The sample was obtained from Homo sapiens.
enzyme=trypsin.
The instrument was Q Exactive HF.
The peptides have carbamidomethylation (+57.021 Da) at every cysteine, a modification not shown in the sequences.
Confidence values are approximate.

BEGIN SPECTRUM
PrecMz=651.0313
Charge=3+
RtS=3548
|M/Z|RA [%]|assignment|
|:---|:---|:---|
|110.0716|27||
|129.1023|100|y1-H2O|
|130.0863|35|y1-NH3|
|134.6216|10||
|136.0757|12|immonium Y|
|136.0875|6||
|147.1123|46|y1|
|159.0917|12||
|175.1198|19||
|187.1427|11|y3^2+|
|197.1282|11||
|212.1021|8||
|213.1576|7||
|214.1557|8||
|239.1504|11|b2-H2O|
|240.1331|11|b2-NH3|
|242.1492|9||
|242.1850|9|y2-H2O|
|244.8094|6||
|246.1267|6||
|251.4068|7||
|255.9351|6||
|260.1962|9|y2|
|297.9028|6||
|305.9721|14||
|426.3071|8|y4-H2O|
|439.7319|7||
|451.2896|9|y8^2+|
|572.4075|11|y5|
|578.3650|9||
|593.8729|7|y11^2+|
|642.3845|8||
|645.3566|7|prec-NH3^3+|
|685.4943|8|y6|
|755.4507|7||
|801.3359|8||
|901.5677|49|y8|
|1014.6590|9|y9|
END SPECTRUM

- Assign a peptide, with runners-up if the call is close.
  QKDYETATLSEIKALLK (near certain)